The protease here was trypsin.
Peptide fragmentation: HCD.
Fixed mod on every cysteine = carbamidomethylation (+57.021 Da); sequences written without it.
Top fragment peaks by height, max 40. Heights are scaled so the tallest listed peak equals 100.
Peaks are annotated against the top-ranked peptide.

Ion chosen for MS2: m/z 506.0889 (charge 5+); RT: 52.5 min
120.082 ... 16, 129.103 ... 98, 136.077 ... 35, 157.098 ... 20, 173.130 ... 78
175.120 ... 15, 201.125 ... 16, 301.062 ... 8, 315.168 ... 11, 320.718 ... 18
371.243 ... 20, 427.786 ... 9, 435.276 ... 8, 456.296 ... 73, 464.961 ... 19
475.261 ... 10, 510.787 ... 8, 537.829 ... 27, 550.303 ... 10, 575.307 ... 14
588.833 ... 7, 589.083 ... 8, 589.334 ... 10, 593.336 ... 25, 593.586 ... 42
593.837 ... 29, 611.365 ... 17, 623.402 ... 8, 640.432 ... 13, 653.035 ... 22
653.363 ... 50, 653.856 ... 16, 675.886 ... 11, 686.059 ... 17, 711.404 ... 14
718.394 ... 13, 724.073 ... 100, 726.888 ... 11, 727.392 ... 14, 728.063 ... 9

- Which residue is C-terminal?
  That is arginine (R).

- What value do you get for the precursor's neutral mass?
  2525.408 Da, the result of (m/z minus 1.00728) times 5.

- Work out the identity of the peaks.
  175.120 (y1 +R), 640.432 (y5), 320.718 (y5(2+)), 371.243 (y6(2+) +T), 427.786 (y7(2+) +I), 456.296 (y8(2+) +G), 537.829 (y9(2+) +Y), 611.365 (y10(2+) +F), 675.886 (y11(2+) +E), 711.404 (y12(2+) +A), 653.035 (y16(3+)), 686.059 (y17(3+) +V), 724.073 (y18(3+) +N), 157.098 (b2 +GV), 588.833 (b11(2+)), 726.888 (b13(2+) +EF), 623.402 (y5-NH3), 129.103 (a2), 173.130 (int(SI-CO)), 201.125 (int(SI)), 315.168 (int(SIN)), 120.082 (imm F), 136.077 (imm Y), 589.334 (b11(2+) 13C), 727.392 (b13(2+) 13C)

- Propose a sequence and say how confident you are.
  GVSINVLRHEAEFYGITPLVRR
Posterior probability: 0.99